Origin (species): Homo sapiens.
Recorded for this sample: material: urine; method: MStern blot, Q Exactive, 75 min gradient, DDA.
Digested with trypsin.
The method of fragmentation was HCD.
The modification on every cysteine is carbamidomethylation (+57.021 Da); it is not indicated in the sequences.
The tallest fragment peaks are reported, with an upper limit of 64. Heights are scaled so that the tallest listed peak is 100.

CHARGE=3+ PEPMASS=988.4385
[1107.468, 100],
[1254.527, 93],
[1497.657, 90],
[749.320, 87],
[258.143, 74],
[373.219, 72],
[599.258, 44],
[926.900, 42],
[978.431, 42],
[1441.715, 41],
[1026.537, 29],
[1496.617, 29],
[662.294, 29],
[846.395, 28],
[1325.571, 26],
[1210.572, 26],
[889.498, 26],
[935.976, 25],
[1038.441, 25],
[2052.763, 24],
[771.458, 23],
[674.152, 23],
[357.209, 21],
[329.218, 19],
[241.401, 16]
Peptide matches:
1) SVAVYGQYGGQPCVGNAFETQSCEPTR isolated at M+1 [low]
2) SVAVYGQ(+0.98)YGGQPCVGNAFETQSCEPTR [very low]
3) SVAVYGQYGGQ(+0.98)PCVGNAFETQSCEPTR [very low]
Source protein: Complement component C7 (C7, P10643) | Position in protein: 51-77 | Organism: Homo sapiens
Fragment annotation (best match):
[1107.468, 100] = y_9+,
[1254.527, 93] = y_10+,
[1497.657, 90] = ?,
[749.320, 87] = y_6+,
[258.143, 74] = b_3+,
[373.219, 72] = y_3+,
[599.258, 44] = internal-PCVGNA,
[926.900, 42] = y_16++,
[978.431, 42] = y_8+,
[1441.715, 41] = ?,
[1026.537, 29] = ?,
[1496.617, 29] = y_13+,
[662.294, 29] = y_5+,
[846.395, 28] = ?,
[1325.571, 26] = y_11+,
[1210.572, 26] = ?,
[889.498, 26] = ?,
[935.976, 25] = ?,
[1038.441, 25] = ?,
[2052.763, 24] = ?,
[771.458, 23] = ?,
[674.152, 23] = ?,
[357.209, 21] = b_4+,
[329.218, 19] = a_4+,
[241.401, 16] = ?